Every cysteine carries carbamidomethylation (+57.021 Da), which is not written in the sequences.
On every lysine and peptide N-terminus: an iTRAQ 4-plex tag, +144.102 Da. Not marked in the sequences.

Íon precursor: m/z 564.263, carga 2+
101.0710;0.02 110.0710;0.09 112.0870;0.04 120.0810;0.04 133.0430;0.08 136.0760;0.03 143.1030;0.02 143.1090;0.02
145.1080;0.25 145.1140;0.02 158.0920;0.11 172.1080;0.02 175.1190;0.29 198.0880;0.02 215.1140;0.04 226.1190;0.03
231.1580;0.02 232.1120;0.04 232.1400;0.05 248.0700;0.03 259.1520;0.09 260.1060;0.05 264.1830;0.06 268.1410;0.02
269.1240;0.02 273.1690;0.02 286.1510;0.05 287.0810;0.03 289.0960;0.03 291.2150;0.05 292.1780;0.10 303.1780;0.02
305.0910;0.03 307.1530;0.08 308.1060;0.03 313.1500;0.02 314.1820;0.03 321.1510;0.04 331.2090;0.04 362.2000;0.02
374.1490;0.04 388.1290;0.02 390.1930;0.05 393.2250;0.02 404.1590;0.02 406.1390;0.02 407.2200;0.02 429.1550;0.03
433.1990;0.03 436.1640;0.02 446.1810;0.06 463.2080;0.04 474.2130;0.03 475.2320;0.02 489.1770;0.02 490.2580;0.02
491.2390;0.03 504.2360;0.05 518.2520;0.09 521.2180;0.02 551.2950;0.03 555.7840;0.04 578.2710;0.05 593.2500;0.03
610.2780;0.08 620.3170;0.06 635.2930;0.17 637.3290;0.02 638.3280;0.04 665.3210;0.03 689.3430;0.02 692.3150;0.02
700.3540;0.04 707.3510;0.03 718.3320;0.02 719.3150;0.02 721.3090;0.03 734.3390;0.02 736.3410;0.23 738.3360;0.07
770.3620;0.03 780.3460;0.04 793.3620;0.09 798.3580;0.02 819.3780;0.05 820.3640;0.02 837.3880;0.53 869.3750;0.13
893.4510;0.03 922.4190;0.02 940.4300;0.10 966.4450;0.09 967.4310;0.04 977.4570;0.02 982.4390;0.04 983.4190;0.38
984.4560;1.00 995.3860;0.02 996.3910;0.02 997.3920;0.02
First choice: NMQFCQR [99%]
PTMs: only the fixed ones | Molecular formula: C43[13C]3H74N15[15N]O13S2 | Theoretical neutral mass: 1126.5134 Da | Intensity explained: 26% | Bonds covered: 6 of 6 | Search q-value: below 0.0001 | Protein: Cadherin-1 (Cdh1, P09803) | Residues: 601-607 | Species: Mus musculus | Order not shown by the fragments: none
Annotation: 175.1190 is y1; 303.1780 is y2; 463.2080 is y3; 610.2780 is y4; 738.3360 is y5; 869.3750 is y6; 259.1520 is b1; 390.1930 is b2; 518.2520 is b3; 665.3210 is b4; 158.0920 is y1-NH3; 286.1510 is y2-NH3; 446.1810 is y3-NH3; 593.2500 is y4-NH3; 721.3090 is y5-NH3; 231.1580 is a1; 362.2000 is a2; 490.2580 is a3; 637.3290 is a4; 101.0710 is imm(Q); 112.0870 is imm(R-NH3); 120.0810 is imm(F); 133.0430 is imm(C(cam)); 145.1080 is intact tag

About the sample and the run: The origin of the sample is Mus musculus. The proteins were cleaved with trypsin. Instrument = Q Exactive.